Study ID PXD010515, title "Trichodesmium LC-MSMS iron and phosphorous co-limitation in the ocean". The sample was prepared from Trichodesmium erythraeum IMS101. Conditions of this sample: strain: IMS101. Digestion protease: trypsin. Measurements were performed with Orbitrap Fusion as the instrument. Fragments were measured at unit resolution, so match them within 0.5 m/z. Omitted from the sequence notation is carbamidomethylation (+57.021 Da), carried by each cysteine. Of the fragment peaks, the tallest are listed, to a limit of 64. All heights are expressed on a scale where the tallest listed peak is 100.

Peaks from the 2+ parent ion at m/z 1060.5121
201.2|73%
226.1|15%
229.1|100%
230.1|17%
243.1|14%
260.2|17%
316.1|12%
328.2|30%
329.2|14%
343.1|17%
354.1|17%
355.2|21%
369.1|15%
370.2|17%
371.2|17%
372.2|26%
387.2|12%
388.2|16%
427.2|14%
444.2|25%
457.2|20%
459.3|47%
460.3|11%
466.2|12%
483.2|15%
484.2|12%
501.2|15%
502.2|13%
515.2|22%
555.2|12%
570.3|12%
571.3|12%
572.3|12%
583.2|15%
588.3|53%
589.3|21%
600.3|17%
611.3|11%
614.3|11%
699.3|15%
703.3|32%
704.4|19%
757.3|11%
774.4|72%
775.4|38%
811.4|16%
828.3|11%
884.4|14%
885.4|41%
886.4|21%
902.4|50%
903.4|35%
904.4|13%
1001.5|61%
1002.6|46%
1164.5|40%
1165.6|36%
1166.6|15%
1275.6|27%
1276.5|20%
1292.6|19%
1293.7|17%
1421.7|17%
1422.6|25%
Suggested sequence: DIVENQEQYVQADEAQIK
Reliability: near certain, 99%
Modifications: none | Matched intensity: 72% | From protein: Uncharacterized protein (Tery_3572, Q10YL8) | Protein positions: 21-38 | Protein's organism: Trichodesmium erythraeum | Observed mass: 2119.010 Da | Residues whose order the peaks leave open: D1-I2, N5-Q6, I17-K18
Assigned peaks: 229.1 b2, 201.2 a2, 774.4 y7, 1001.5 y9, 588.3 y5, 902.4 y8, 459.3 y4, 1002.6 y9 M+1, 885.4 y8-17, 1164.5 y10, 775.4 y7 M+1, 1165.6 y10 M+1, 903.4 y8 M+1, 703.3 y6, 328.2 b3, 1275.6 y11-17, 589.3 y5 M+1, 886.4 y8-17 M+1, 1276.5 y11-17 M+1, 457.2 b4, 704.4 y6 M+1, 1292.6 y11, 370.2 y3-18, 1421.7 y12, 1293.7 y11 M+1, 260.2 y2, 811.4 b7-17, 388.2 y3, 699.3 b6, 501.2 y9^2+, 884.4 y8-18, 243.1 y2-17, 570.3 y5-18, 828.3 b7, 460.3 y4 M+1, 757.3 y7-17